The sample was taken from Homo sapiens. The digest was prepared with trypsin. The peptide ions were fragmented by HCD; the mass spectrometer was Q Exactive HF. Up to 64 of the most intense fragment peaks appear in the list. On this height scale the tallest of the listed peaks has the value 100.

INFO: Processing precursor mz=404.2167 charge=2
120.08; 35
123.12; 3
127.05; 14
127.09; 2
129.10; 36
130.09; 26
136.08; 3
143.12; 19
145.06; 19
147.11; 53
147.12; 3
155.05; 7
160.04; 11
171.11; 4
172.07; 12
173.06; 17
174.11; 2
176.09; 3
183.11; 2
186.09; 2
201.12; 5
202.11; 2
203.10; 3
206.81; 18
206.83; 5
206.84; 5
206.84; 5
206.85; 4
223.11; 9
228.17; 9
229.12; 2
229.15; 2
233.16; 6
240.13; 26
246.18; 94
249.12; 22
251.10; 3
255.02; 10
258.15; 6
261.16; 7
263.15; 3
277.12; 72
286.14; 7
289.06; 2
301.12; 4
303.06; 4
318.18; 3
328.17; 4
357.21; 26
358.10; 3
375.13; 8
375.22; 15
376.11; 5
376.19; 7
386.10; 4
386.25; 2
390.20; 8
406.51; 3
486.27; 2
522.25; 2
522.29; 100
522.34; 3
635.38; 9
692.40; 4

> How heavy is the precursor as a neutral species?
806.419 Da, which is the difference m/z − 1.00728 multiplied by 2.

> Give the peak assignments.
y1 (147.11), y2 (246.18), y3 (375.22), y4 (522.29), y5 (635.38), y6 (692.40), b2 (173.06), b3 (286.14), y1-H2O (129.10), y1-NH3 (130.09), y2-H2O (228.17), y2-NH3 (229.15), y3-H2O (357.21), b2-H2O (155.05), a2 (145.06), a3 (258.15), int(GI-CO) (143.12), int(GI) (171.11), int(EV-CO) (201.12), int(EV) (229.12), int(IF-CO) (233.16), int(FE-CO) (249.12), int(IF) (261.16), int(FE) (277.12), int(GIF) (318.18), int(FEV) (376.19), int(IFE) (390.20), imm(F) (120.08)

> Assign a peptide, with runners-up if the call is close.
DGIFEVK - 0.99